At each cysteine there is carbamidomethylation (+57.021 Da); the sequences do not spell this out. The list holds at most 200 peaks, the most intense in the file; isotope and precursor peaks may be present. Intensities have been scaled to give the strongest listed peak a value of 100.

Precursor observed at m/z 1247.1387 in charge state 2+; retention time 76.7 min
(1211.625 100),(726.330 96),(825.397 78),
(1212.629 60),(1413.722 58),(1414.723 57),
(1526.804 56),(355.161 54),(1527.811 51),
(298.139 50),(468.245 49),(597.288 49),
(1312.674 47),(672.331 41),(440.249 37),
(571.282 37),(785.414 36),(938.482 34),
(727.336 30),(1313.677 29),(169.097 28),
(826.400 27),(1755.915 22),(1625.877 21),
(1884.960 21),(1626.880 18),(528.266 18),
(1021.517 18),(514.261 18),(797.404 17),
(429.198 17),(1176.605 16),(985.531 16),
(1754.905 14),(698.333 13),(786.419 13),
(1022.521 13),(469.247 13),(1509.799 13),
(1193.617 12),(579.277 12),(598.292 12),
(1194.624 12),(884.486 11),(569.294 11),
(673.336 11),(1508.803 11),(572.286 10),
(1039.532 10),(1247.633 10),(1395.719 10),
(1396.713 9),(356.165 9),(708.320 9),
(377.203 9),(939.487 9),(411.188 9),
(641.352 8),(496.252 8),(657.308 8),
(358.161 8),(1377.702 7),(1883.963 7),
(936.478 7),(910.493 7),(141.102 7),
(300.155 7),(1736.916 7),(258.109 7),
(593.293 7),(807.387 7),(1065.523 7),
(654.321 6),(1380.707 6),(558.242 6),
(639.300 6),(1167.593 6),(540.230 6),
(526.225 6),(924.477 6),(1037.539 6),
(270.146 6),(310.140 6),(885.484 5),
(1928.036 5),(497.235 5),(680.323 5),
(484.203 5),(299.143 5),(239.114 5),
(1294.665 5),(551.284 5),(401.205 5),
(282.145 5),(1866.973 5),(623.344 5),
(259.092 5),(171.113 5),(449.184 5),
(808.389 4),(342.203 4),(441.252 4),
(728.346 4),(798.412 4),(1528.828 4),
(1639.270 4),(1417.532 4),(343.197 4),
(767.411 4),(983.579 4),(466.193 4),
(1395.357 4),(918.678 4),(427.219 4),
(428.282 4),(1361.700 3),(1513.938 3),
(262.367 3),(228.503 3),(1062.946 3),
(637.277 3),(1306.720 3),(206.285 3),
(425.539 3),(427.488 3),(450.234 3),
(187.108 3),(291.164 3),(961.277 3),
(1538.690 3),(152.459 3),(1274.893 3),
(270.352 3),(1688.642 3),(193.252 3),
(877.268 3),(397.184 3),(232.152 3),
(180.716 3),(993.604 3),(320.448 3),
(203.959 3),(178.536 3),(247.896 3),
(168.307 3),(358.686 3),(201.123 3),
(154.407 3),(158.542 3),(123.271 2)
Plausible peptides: {"(carb)-VPAEGLEEVLTTPETVLTGHTEK": "high, 99%"}
Modifications: carbamylation on the N-terminus | Explained intensity: 58% | Backbone bonds with an ion: 15 of 22 | Taxon: Homo sapiens | Neutral mass: 2492.263 Da | Order not fixed by the main ion series: V1-G5, P13-E14, T21-K23
Annotated peaks: 377.203 y3, 514.261 y4, 571.282 y5, 672.331 y6, 785.414 y7, 884.486 y8, 985.531 y9, 1211.625 y11, 1312.674 y12, 1413.722 y13, 1526.804 y14, 1625.877 y15, 1754.905 y16, 1883.963 y17, 497.235 b5, 496.252 y4-H2O, 654.321 y6-H2O, 767.411 y7-H2O, 1193.617 y11-H2O, 1294.665 y12-H2O, 1395.719 y13-H2O, 1508.803 y14-H2O, 1736.916 y16-H2O, 1167.593 y22-NH3++, 1361.700 b13-H2O, 258.109 int. AEG, 282.145 int. EGL-H2O, 298.139 int. PAE, 300.155 int. EGL, 342.203 int. EVL, 355.161 int. PAEG, 358.161 int. EEV, 397.184 int. TGHT, 427.219 int. PETV, 429.198 int. EGLE, 468.245 int. PAEGL, 597.288 int. PAEGLE, 641.352 int. PETVLT, 299.143 int. PAE isotope, 356.165 int. PAEG isotope, 469.247 int. PAEGL isotope, 572.286 y5 isotope, 598.292 int. PAEGLE isotope, 673.336 y6 isotope, 786.419 y7 isotope, 885.484 y8 isotope, 1194.624 y11-H2O isotope, 1212.629 y11 isotope, 1313.677 y12 isotope, 1396.713 y13-H2O isotope, 1414.723 y13 isotope, 1509.799 y14-H2O isotope, 1527.811 y14 isotope, 1626.880 y15 isotope, 1755.915 y16 isotope

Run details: The origin of the sample is Homo sapiens. Conditions of this sample: clinical group: histologically normal; time: adult; material: CD4+ T cells; extract: basic reversed-phase peptide fractionation; method: basic reversed-phase fractionation, LTQ Orbitrap Elite; fraction: 10. Proteins were proteolysed with trypsin. Fragmentation was carried out by HCD.